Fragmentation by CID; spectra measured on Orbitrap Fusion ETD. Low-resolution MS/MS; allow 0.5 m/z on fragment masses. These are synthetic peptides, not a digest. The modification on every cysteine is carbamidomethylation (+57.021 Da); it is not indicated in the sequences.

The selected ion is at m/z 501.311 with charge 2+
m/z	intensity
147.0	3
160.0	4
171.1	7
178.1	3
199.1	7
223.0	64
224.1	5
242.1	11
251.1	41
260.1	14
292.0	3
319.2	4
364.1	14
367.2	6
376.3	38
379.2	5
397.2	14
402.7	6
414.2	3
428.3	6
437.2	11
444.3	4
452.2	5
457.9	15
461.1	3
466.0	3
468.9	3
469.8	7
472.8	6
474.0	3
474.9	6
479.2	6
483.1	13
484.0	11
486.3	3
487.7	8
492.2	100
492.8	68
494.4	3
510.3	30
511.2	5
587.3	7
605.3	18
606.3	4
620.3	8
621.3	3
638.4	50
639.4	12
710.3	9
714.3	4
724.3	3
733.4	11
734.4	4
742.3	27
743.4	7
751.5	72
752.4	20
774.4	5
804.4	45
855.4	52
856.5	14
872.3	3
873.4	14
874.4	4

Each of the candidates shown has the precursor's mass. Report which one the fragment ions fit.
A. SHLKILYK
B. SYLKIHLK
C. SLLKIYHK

Option B. Matched b and y fragment ions: 5 for A, 15 for B and 4 for C.

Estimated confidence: 99%
Assigned peaks:
m/z 147.0: y1
m/z 260.1: y2
m/z 397.2: y3
m/z 510.3: y4
m/z 638.4: y5
m/z 751.5: y6
m/z 376.3: y6^2+
m/z 457.9: y7^2+
m/z 251.1: b2
m/z 364.1: b3
m/z 605.3: b5
m/z 742.3: b6
m/z 855.4: b7
m/z 242.1: y2-H2O
m/z 379.2: y3-H2O
m/z 620.3: y5-H2O
m/z 733.4: y6-H2O
m/z 587.3: b5-H2O
m/z 724.3: b6-H2O
m/z 223.0: a2
m/z 714.3: a6
m/z 511.2: y4 isotope
m/z 606.3: b5 isotope
m/z 639.4: y5 isotope
m/z 743.4: b6 isotope
m/z 752.4: y6 isotope
m/z 856.5: b7 isotope